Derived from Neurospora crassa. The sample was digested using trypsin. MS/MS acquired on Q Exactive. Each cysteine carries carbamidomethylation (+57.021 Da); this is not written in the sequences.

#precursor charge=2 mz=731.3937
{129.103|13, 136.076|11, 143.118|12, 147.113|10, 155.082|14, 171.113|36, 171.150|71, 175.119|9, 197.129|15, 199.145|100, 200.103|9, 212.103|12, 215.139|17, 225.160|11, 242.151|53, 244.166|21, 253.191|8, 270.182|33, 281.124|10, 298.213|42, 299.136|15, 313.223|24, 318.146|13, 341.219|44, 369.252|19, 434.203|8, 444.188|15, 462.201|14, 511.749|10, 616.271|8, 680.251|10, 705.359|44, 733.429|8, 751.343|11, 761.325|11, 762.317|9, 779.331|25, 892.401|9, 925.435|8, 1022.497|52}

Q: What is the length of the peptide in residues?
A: Its length is 14 residues.

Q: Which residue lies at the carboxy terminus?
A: The residue is lysine (K).

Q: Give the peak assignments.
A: y1 147.113, y2 244.166, y6 705.359, y8 925.435, y9 1022.497, y9^2+ 511.749, b2 199.145, b3 298.213, b4 369.252, y1-18 129.103, a2 171.150, internal-VA-28 143.118, internal-PG 155.082, internal-VA 171.113, internal-PN 212.103, internal-VAA 242.151, internal-VVA 270.182, internal-PNS-18 281.124, internal-PNS 299.136, internal-PGY 318.146, internal-VVAA 341.219, internal-YPNS 462.201, internal-PGYPNS 616.271, Y immonium 136.076

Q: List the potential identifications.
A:
#1 VVVAAPGYPNSYPK 99%

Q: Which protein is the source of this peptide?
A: Phosphoribosylformylglycinamidine cyclo-ligase (NCU00177, Q7RXB0), residues 339 to 352.

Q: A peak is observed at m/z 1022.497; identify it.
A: The signal at m/z 1022.497 is annotated y9: the last 9 residues (PGYPNSYPK), charge 1+.

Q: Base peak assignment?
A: m/z 199.145 is b2: the first 2 residues (VV), charge 1+.

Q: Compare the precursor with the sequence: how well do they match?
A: m/z calculated: 731.3905. Resulting error: +4.4 ppm.